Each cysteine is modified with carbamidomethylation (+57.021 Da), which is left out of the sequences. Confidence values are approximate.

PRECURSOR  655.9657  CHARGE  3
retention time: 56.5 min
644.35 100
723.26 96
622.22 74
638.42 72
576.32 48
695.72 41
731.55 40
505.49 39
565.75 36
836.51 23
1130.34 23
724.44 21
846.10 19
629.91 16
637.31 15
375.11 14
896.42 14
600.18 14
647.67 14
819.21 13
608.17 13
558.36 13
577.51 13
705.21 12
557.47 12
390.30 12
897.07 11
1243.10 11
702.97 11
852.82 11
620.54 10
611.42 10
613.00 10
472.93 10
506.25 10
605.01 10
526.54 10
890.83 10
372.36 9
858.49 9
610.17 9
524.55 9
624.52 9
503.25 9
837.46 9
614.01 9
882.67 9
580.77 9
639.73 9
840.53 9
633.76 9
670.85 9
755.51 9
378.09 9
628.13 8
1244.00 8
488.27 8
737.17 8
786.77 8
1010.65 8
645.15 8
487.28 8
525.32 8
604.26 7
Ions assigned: 390.30 y3 +NTR, 505.49 y4 +D, 576.32 y5 +A, 723.26 y6 +F, 836.51 y7 +L, 600.18 b5, 472.93 b8 2+ +AWS, 1130.34 b10 +DA, 565.75 b10 2+, 622.22 b11 2+ +L, 695.72 b12 2+ +F, 731.55 b13 2+ +A, 846.10 b15 2+ +DN, 896.42 b16 2+ +T, 487.28 y4-H2O, 577.51 y5 isotope, 724.44 y6 isotope, 837.46 y7 isotope
Suggested sequence: QNNWGAWSDALFADNTR (confidence 90%)
Modified residues: none
Molecular formula: C86H120N26O28
Calculated mass: 1964.8765 Da
Precursor error: -0.6 ppm
Explained intensity: 47%
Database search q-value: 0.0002
Protein match: Lysine-specific metallo-endopeptidase domain-containing protein (BN1708_006452, A0A0G4LEY1)
Protein positions: 229-245
Organism: Verticillium longisporum
Measured neutral mass: 1964.875 Da
Order taken from the database: Q1-G5, A6-S8, D9-A10

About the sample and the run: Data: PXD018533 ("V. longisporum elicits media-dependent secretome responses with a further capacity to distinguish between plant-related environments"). The sample was obtained from Verticillium longisporum. Recorded for this sample: strain: Vl43; material: culture supernatant (exoproteome); medium: simulated xylem medium; time: 4 days in test medium after 4 days pre-culture. Proteins were cut into peptides with trypsin. MS/MS on LTQ Orbitrap Velos, fragmentation by CID. Fragments were measured at unit resolution, so match them within 0.5 m/z.